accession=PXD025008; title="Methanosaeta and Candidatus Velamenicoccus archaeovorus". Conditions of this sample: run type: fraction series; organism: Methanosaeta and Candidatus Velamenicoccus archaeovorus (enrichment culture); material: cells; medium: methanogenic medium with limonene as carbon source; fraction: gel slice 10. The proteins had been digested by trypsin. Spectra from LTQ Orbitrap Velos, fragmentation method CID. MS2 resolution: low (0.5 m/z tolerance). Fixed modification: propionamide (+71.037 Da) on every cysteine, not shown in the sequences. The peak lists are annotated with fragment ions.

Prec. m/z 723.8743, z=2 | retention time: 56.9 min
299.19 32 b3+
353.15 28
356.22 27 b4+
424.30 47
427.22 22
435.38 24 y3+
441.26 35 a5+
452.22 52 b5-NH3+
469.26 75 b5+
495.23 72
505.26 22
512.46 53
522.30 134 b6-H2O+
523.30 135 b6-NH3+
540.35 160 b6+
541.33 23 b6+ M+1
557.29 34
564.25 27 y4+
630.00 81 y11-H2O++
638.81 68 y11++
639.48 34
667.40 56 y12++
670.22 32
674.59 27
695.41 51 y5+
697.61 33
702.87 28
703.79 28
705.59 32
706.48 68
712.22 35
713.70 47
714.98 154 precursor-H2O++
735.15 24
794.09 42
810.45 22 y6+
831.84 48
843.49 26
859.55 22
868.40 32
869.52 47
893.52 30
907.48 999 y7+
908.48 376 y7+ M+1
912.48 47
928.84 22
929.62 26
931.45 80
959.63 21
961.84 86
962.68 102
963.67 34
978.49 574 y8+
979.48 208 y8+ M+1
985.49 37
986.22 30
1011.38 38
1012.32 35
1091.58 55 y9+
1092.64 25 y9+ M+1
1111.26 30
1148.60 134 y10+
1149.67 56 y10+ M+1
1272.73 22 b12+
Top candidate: IGQGLAPDMEFIR
Conf.: 99%
PTMs: none | Formula: C64H103N17O19S | Precursor mass error: +0.2 ppm | Share of listed intensity explained: 71% | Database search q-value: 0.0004 | Measured neutral mass: 1445.734 Da | Residues whose order the peaks leave open: F11-I12